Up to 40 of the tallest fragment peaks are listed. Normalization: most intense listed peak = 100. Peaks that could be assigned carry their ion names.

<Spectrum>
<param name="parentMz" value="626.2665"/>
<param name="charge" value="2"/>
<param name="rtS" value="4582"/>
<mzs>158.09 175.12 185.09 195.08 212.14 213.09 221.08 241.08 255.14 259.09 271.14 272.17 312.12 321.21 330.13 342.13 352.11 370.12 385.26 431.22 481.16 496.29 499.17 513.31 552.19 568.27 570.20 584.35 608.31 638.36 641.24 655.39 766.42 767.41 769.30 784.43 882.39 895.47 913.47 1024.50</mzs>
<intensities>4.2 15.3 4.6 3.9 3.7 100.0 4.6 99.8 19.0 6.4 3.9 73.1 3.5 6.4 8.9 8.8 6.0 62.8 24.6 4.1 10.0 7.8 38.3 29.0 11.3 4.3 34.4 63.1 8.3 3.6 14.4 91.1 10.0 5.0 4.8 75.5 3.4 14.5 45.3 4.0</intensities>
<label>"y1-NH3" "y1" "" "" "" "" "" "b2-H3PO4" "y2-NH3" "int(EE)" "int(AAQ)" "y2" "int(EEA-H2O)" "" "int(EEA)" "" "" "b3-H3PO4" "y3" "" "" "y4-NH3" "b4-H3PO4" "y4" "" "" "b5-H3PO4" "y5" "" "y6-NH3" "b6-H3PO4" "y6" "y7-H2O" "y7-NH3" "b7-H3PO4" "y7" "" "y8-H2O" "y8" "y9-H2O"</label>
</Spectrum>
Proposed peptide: (ac)-S(ph)EEEAAQIPR [0.99]
Mods: acetylation on the N-terminus and phosphorylation on S1; Calculated monoisotopic mass: 1250.5180 Da; Error: +0.3 ppm; Matched intensity: 81%; Bonds covered: 8 of 9; From protein: Perilipin-5 (PLIN5, Q00G26); Protein's organism: Homo sapiens; Neutral mass: 1250.518 Da; Residues whose order the peaks leave open: S1-E2

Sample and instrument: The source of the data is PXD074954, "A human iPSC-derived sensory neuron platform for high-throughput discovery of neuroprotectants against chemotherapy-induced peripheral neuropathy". This sample is of Homo sapiens origin. Sample conditions: run type: fraction series; extract: Fe-NTA phosphopeptide enrichment; fraction: 1. Digestion: trypsin. The fragmentation method was HCD, and the measurements were made on Orbitrap Ascend.